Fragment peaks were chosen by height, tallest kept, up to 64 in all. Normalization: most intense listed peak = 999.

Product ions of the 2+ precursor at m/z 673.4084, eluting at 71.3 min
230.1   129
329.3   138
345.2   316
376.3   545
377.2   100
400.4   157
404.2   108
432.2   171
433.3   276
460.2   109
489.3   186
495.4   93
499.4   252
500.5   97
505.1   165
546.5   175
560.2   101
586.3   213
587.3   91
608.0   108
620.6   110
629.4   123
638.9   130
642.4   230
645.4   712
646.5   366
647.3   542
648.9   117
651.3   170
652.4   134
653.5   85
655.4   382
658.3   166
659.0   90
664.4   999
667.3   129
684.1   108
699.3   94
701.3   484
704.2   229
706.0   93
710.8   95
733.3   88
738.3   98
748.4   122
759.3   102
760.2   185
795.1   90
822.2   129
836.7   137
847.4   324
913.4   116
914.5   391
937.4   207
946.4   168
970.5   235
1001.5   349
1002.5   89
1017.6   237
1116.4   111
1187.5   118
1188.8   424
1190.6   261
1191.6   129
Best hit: [TMT6plex]-DSPIGTLGK[TMT6plex] (confident)
Modified residues: a TMT 6/10/11-plex tag on the N-terminus and a TMT 6/10/11-plex tag on K9
Chemical formula: C54[13C]8H106N12[15N]2O18
Mass error: +0.3 ppm
Protein match: Microtubule cross-linking factor 1 (Mtcl1, Q3UHU5)
Protein's organism: Mus musculus
Measured neutral mass: 1344.802 Da
Peak annotations: 345.2 b(1), 376.3 y(1), 377.2 y(1) M+1, 404.2 a(2), 432.2 b(2), 433.3 y(2), 546.5 y(3), 629.4 y(4)-H2O, 642.4 b(4), 647.3 y(4), 664.4 precursor-H2O++, 699.3 b(5), 913.4 b(7), 914.5 y(7), 970.5 b(8), 1001.5 y(8), 1002.5 y(8) M+1

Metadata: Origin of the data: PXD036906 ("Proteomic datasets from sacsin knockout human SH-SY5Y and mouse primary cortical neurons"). Organism(s): Mus musculus. Proteins were cut into peptides with trypsin. Fragment ions were generated by CID. MS2 resolution: low (0.5 m/z tolerance).